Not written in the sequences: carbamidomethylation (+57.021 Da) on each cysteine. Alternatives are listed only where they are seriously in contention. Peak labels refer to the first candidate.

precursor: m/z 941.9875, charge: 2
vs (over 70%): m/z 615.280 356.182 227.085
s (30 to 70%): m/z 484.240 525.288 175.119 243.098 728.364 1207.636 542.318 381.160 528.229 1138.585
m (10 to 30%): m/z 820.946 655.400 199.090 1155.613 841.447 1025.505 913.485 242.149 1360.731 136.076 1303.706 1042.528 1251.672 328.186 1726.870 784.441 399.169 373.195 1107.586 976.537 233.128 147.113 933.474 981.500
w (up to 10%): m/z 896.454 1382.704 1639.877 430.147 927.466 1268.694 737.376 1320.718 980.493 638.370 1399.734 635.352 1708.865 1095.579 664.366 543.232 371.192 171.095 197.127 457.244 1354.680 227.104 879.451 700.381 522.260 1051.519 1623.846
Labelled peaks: 175.119 y1 +R; 542.318 y5; 655.400 y6 +I; 784.441 y7 +E; 913.485 y8 +E; 457.244 y8^2; 1042.528 y9 +E; 1155.613 y10 +L; 1268.694 y11 +L; 1399.734 y12 +M; 700.381 y12^2; 820.946 y14^2 +LQ; 243.098 b2 +[+42.0106]-AE; 356.182 b3 +L; 484.240 b4 +Q; 615.280 b5 +M; 728.364 b6 +L; 841.447 b7 +L; 1708.865 b15; 525.288 y5-17; 638.370 y6-17; 896.454 y8-17; 1025.505 y9-17; 1138.585 y10-17; 1251.672 y11-17; 1382.704 y12-17; 1623.846 y14-17; 328.186 a3; 933.474 p-17^2; 242.149 int LQ; 371.192 int ELQ
Proposed peptide: [+42.0106]-AELQMLLEEEIPGGRR
Confidence in the match: very high
Also possible: none in contention
Modified residues: acetylation on the N-terminus; Formula: C80H135N23O27S; Mass error: -0.7 ppm; Matched intensity: 61%; Bond coverage: 11 of 15; Taxon: Mus musculus

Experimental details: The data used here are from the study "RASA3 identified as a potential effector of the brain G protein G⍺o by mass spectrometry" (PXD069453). organism=Mus musculus. Recorded for this sample: material: whole brain lysate immunoprecipitate; treatment: anti-Gαo IP, GTPγS; dose: 100 µM nucleotide; extract: gel plug in-gel tryptic digest. The protease here was trypsin. Spectra from Q Exactive Plus.